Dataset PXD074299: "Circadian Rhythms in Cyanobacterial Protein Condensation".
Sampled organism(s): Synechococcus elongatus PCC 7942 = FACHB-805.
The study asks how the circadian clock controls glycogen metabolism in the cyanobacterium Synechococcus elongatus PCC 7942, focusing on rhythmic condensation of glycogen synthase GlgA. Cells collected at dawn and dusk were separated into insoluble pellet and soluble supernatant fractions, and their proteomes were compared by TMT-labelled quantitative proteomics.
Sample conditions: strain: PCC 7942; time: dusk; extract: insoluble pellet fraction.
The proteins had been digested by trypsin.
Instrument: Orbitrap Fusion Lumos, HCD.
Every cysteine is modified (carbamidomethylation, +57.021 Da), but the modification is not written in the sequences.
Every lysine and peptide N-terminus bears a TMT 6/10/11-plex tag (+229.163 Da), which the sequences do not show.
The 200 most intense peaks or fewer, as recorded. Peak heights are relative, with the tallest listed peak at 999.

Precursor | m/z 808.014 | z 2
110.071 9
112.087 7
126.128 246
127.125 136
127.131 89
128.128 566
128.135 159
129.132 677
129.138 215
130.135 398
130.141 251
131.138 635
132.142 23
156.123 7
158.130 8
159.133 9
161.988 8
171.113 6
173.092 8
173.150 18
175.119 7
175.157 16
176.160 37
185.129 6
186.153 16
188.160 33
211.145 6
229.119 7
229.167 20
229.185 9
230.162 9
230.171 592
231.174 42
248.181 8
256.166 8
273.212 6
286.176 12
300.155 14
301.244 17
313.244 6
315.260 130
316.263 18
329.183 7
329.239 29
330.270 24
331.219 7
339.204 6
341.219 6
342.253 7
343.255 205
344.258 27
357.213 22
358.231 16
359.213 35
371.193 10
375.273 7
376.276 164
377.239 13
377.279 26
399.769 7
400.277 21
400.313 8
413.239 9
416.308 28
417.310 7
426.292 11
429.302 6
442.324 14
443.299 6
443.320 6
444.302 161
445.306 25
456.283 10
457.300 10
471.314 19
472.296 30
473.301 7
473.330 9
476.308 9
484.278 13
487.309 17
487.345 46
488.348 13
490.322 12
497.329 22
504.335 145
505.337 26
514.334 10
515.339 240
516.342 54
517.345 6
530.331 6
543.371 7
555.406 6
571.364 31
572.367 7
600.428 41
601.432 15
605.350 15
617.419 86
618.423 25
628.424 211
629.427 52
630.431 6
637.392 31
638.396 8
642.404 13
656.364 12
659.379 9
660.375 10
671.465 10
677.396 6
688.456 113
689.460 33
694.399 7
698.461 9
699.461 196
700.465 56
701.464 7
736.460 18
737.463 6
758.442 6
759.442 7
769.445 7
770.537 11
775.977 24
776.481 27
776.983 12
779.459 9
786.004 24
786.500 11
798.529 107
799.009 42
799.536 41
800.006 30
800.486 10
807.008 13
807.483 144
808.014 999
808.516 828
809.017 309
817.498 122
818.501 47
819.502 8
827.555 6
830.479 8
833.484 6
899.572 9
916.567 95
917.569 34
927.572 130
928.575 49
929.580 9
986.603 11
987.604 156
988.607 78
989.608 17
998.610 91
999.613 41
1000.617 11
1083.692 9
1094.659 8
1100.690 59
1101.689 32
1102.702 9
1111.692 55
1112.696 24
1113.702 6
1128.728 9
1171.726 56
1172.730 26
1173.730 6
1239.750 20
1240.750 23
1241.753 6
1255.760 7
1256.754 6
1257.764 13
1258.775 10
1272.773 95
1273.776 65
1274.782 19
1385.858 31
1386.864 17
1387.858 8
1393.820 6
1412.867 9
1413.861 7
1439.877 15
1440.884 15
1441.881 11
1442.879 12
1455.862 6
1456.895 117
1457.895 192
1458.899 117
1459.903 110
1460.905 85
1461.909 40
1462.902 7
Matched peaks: y1 +K (376.276) | y2 +Q (504.335) | y3 +L (617.419) | y4 +A (688.456) | y5 +E (817.498) | y6 +V (916.567) | y7 +A (987.604) | y8 +I (1100.690) | y9 +A (1171.726) | y10 +T (1272.773) | b1 +L (343.255) | b2 +T (444.302) | b3 +A (515.339) | b4 +I (628.424) | b5 +A (699.461) | b6 +V (798.529) | b7 +E (927.572) | b8 +A (998.610) | b9 +L (1111.692) | b10 +Q (1239.750) | y2-NH3 (487.309) | b2-H2O (426.292) | b3-H2O (497.329) | a1 (315.260) | a2 (416.308) | a3 (487.345) | a4 (600.428) | a5 (671.465) | a6 (770.537) | a7 (899.572) | a9 (1083.692) | prec-H2O^2 (799.009) | prec^2 (808.014) | int. AV (171.113) | int. TA (173.092) | int. AI (185.129) | int. VE (229.119) | int. AIA (256.166) | int. TAI (286.176) | int. AVE (300.155) | int. TAIA (357.213) | int. AVEA (371.193) | int. IAVE (413.239) | tag ion (230.171) | reporter ion (126.128) | reporter ion (127.125) | reporter ion (127.131) | reporter ion (128.128) | reporter ion (128.135) | reporter ion (129.132) | reporter ion (129.138) | reporter ion (130.135) | reporter ion (130.141) | reporter ion (131.138) | reporter ion M+1 (132.142) | tag ion M+1 (231.174) | a1 M+1 (316.263) | b1 M+1 (344.258) | y1 M+1 (377.279) | a2 M+1 (417.310) | b2 M+1 (445.306) | a3 M+1 (488.348) | y2 M+1 (505.337) | b3 M+1 (516.342) | b3 M+2 (517.345) | a4 M+1 (601.432) | y3 M+1 (618.423) | b4 M+1 (629.427) | b4 M+2 (630.431) | y4 M+1 (689.460) | b5 M+1 (700.465) | b5 M+2 (701.464) | b6 M+1 (799.536) | prec^2 M+1 (808.516) | prec^2 M+2 (809.017) | y5 M+1 (818.501) | y5 M+2 (819.502) | y6 M+1 (917.569) | b7 M+1 (928.575) | b7 M+2 (929.580) | y7 M+1 (988.607) | y7 M+2 (989.608) | b8 M+1 (999.613) | b8 M+2 (1000.617) | y8 M+1 (1101.689) | y8 M+2 (1102.702) | b9 M+1 (1112.696) | b9 M+2 (1113.702) | y9 M+1 (1172.730) | y9 M+2 (1173.730) | b10 M+1 (1240.750) | b10 M+2 (1241.753) | y10 M+1 (1273.776) | y10 M+2 (1274.782)
Likeliest peptide: LTAIAVEALQK [secure]
Mods: only the fixed ones
Chemical formula: C68[13C]8H133N15[15N]2O20
Calculated monoisotopic mass: 1614.0122 Da
Explained intensity: 83%
Cleavages seen: 10 of 10
Measured neutral mass: 1614.013 Da